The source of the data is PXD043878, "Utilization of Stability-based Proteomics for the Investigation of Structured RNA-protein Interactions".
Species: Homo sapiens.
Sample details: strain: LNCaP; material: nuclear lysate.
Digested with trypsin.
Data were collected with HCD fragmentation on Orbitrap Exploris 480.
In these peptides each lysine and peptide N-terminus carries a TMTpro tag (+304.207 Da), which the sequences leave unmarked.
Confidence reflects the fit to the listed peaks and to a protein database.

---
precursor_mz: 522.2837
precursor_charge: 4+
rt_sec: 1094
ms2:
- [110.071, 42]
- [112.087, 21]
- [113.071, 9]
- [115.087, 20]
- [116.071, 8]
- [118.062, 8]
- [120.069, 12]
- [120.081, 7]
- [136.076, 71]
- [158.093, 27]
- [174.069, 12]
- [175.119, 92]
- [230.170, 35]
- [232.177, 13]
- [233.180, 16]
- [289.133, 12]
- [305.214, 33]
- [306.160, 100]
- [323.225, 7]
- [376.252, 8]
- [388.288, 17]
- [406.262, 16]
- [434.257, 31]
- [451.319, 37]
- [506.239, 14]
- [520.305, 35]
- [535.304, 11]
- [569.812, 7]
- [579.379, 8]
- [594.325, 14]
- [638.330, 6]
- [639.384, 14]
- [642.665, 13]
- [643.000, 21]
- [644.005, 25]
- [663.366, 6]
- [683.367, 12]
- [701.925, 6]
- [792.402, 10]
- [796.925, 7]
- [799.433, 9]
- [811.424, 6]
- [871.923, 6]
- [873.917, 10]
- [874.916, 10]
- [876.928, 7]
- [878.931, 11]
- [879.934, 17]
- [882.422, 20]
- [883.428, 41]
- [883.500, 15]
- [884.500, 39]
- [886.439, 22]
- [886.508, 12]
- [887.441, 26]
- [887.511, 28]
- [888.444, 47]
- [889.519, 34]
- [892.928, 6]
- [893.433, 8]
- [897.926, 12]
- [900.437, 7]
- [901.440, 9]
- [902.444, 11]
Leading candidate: ETQEREAKAEMR, 99%
Molecular formula: C74[13C]14H150N22[15N]4O29S
Monoisotopic mass: 2085.1134 Da
Precursor error: -3.7 ppm
Share of listed intensity explained: 31%
Bond coverage: 8 of 11
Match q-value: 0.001
From protein: Coatomer subunit delta (ARCN1, P48444)
Taxon: Homo sapiens
Order not fixed by the main ion series: E6-K8, A9-E10
Identified fragments:
* 112.087 = imm. R-NH3
* 158.093 = y1-NH3
* 175.119 = y1
* 289.133 = y2-NH3
* 305.214 = cleaved tag
* 306.160 = y2
* 406.262 = a1
* 434.257 = b1
* 506.239 = y4
* 535.304 = b2
* 569.812 = y7++
* 594.325 = b10+++
* 663.366 = b3
* 792.402 = b4